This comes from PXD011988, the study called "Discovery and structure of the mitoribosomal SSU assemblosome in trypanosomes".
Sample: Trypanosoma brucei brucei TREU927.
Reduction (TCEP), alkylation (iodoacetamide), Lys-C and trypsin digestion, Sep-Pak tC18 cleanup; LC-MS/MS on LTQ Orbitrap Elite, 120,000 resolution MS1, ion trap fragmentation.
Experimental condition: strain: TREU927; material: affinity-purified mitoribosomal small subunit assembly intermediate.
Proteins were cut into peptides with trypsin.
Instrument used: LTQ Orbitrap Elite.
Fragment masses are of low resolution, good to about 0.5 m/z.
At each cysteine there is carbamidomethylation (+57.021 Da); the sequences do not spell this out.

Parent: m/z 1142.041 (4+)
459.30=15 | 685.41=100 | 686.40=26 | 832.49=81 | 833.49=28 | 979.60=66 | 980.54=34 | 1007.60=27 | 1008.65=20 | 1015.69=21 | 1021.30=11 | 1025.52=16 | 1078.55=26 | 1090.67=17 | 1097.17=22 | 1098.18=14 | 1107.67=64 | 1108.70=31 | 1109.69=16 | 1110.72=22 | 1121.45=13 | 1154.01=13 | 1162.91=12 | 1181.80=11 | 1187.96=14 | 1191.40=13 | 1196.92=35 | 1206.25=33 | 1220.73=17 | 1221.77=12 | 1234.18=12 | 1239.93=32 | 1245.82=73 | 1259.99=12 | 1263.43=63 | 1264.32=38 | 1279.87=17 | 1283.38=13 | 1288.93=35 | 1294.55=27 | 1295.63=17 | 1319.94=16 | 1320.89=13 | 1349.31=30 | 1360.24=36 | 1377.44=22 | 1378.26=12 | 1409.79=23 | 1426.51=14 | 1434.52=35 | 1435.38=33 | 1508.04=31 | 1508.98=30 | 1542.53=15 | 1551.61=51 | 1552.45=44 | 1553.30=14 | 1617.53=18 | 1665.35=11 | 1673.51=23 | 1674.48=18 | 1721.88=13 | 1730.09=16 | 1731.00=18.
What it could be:
  TYSHPPQLTPTQLSFNDINSMYCVGNDELIQFFPEGLGGR with a sodium ion in place of a proton (+21.982 Da) (unlocalised) [possible]
Neutral mass: 4564.135 Da
Peak assignments:
459.30=15 = y5 | 685.41=100 = y7 | 686.40=26 = y7 isotope | 832.49=81 = y8 | 833.49=28 = y8 isotope | 979.60=66 = y9 | 980.54=34 = y9 isotope | 1007.60=27 = b9-H2O | 1008.65=20 = b9-H2O isotope | 1015.69=21 = y18 2+ | 1021.30=11 = b18 2+ | 1025.52=16 = b9 | 1078.55=26 = ? | 1090.67=17 = y10-NH3 | 1097.17=22 = y19 2+ | 1098.18=14 = ? | 1107.67=64 = y10 | 1108.70=31 = y10 isotope | 1109.69=16 = ? | 1110.72=22 = ? | 1121.45=13 = b20 2+ | 1154.01=13 = ? | 1162.91=12 = y20 2+ | 1181.80=11 = ? | 1187.96=14 = ? | 1191.40=13 = ? | 1196.92=35 = ? | 1206.25=33 = y21 2+ | 1220.73=17 = y11 | 1221.77=12 = y11 isotope | 1234.18=12 = ? | 1239.93=32 = ? | 1245.82=73 = ? | 1259.99=12 = ? | 1263.43=63 = y22 2+ | 1264.32=38 = ? | 1279.87=17 = ? | 1283.38=13 = ? | 1288.93=35 = ? | 1294.55=27 = ? | 1295.63=17 = ? | 1319.94=16 = y23 2+ | 1320.89=13 = ? | 1349.31=30 = ? | 1360.24=36 = ? | 1377.44=22 = y24 2+ | 1378.26=12 = ? | 1409.79=23 = ? | 1426.51=14 = ? | 1434.52=35 = y25 2+ or y38 3+ | 1435.38=33 = ? | 1508.04=31 = y26 2+ | 1508.98=30 = ? | 1542.53=15 = ? | 1551.61=51 = y27 2+ or b14 | 1552.45=44 = ? | 1553.30=14 = ? | 1617.53=18 = ? | 1665.35=11 = ? | 1673.51=23 = b29 2+ | 1674.48=18 = ? | 1721.88=13 = ? | 1730.09=16 = b30 2+ | 1731.00=18 = ?.